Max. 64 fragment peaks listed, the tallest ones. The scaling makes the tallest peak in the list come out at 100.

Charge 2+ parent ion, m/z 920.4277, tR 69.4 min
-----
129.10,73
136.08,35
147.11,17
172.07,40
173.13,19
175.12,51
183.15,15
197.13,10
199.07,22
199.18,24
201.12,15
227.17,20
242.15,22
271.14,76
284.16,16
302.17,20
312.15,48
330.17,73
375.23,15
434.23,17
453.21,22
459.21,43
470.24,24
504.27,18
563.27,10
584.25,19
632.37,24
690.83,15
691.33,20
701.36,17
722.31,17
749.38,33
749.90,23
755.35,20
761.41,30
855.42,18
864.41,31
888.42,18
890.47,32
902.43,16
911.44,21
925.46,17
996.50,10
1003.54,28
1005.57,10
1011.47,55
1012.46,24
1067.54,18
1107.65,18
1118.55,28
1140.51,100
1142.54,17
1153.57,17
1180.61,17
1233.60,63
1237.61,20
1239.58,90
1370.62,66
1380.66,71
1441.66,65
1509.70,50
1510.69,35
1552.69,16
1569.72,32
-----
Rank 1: NGVQAMVEFDSVESATR (confidence 0.99)
Modifications: none
Calculated mass: 1838.8469 Da
Error: -3.3 ppm
Matched intensity: 38%
Cleavages seen: 12 of 16
Fragment ions: 172.07 -> b2, 175.12 -> y1, 271.14 -> b3, 434.23 -> y4, 453.21 -> b5-NH3, 470.24 -> b5, 563.27 -> y5, 584.25 -> b6-NH3, 749.38 -> y7, 864.41 -> y8, 1011.47 -> y9, 1140.51 -> y10, 1239.58 -> y11, 1370.62 -> y12, 1441.66 -> y13, 1552.69 -> y14-NH3, 1569.72 -> y14

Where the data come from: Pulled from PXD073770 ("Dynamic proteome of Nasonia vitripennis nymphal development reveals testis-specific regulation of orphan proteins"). The sample comes from Nasonia vitripennis. The protein sample was treated with trypsin for digestion. Run on Q Exactive HF.